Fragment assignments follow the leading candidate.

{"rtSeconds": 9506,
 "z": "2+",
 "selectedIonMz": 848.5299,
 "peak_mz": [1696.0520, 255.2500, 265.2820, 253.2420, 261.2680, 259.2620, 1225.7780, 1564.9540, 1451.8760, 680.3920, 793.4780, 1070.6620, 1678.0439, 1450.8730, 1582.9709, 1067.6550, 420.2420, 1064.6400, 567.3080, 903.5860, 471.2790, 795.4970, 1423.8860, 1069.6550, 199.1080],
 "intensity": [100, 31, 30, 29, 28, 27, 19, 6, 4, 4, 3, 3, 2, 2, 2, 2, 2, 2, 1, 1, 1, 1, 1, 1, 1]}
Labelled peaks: 420.2420 b1 | 471.2790 y4 | 567.3080 b2 | 680.3920 b3 | 793.4780 b4 | 903.5860 y5 | 1225.7780 b5 | 1423.8860 a7 | 1451.8760 b7 | 1564.9540 b8 | 1696.0520 parent
Interpretation: [TMTpro]-DFLLK[TMTpro]PELL
Probability correct: 90%
Molecular formula: C69[13C]14H136N12[15N]4O20; Intensity explained: 47%; Backbone bonds with an ion: 7 of 8; Precursor neutral mass: 1695.045 Da; Specificity: one end was not made by the enzyme; Order not fixed by the main ion series: P6-E7

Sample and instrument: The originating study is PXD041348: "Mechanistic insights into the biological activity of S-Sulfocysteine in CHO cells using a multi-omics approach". Sample source (organism): Cricetulus griseus. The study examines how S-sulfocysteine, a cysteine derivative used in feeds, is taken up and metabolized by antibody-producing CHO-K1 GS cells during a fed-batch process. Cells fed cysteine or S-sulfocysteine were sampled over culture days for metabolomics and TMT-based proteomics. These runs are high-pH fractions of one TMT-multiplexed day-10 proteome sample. Sample conditions: run type: fraction series; strain: CHO-K1 GS; material: cells; extract: tryptic peptides, high pH reversed-phase fraction; fraction: fraction 3. Digested with trypsin. Analysis was carried out on timsTOF Pro.